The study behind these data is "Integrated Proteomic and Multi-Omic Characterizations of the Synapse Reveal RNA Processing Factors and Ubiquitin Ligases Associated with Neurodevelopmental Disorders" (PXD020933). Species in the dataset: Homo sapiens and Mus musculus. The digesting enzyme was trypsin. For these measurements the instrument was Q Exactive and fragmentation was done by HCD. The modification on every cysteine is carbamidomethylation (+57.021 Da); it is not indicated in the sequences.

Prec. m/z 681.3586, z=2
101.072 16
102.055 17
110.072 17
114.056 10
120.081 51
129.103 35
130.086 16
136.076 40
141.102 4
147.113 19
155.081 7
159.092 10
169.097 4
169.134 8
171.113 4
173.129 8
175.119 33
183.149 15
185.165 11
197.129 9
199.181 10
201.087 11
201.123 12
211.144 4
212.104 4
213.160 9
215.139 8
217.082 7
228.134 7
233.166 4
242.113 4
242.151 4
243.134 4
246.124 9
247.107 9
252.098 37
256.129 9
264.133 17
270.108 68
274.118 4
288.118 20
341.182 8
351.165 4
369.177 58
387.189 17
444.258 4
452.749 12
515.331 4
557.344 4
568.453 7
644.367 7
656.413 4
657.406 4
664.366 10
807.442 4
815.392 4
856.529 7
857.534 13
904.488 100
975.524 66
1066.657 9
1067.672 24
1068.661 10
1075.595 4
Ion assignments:
175.119  y1
515.331  y4
644.367  y5
807.442  y6
904.488  y7
452.749  y7(2+)
975.524  y8
114.056  b1
201.087  b2
288.118  b3
387.189  b4
270.108  b3-18
369.177  b4-18
141.102  AP-28 internal
169.097  AP internal
171.113  VA internal
185.165  LV-28 internal
213.160  LV internal
242.151  QL internal
101.072  Q immonium
102.055  E immonium
136.076  Y immonium
Possible sequences:
* (+42.01)-ASSVAPYEQLVR [firm, 99%]
Modifications: acetylation on the N-terminus
Calculated monoisotopic mass: 1360.6987 Da
Bonds covered: 9 of 11
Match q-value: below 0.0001
Protein: Adenomatous polyposis coli protein 2 (APC2, O95996)
Location: 2-13
Organism: Homo sapiens
Measured neutral mass: 1360.703 Da